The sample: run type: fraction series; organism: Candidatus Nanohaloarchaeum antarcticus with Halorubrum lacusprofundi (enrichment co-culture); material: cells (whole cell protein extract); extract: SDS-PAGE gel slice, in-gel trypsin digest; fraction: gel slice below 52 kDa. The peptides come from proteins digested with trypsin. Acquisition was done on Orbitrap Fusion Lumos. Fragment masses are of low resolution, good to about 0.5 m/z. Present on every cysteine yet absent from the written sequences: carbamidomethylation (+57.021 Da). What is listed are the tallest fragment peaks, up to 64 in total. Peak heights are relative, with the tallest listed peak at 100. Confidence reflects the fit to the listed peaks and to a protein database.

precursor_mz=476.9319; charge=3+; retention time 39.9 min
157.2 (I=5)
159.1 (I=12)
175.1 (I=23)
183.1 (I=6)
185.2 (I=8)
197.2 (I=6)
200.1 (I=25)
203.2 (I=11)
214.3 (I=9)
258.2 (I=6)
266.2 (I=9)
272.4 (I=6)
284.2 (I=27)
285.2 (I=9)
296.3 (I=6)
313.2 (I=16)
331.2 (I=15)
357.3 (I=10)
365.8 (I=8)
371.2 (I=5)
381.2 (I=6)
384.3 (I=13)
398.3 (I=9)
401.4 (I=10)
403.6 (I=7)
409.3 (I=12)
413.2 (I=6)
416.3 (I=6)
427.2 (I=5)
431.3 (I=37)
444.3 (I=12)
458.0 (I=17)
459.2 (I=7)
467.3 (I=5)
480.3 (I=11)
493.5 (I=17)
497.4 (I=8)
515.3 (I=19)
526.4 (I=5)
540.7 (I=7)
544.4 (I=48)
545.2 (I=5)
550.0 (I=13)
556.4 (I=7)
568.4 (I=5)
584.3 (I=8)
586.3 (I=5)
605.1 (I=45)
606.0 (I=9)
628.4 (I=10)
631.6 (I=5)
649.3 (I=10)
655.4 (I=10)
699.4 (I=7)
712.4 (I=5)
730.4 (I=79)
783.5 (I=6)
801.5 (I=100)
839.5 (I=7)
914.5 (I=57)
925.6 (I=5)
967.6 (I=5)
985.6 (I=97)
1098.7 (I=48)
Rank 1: MAQIALAWLFHK (prob. 0.99)
Molecular formula: C69H105N17O14S | Theoretical neutral mass: 1427.7748 Da | Precursor error: -0.6 ppm | Share of listed intensity explained: 72% | Cleavages seen: 10 of 11 | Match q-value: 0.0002 | Residues the ladder does not order: H11-K12
Fragment annotation: y6 (801.5), y8 (985.6), y5 (730.4), y7 (914.5), y9 (1098.7), y4 (544.4), y3 (431.3), y2 (284.2), a2 (175.1), b5 (515.3), y7^2 (458.0), y8^2 (493.5), b3-H2O (313.2), b3 (331.2), y9^2 (550.0), imm W (159.1), b4 (444.3), b2 (203.2), y6^2 (401.4), b6 (628.4), y11^2 (649.3), y2-H2O (266.2), b5-H2O (497.4), y5^2 (365.8), b7 (699.4), y3-H2O (413.2), a4 (416.3), b4-NH3 (427.2), y4-H2O (526.4), y5-H2O (712.4), y4 iso1 (545.2)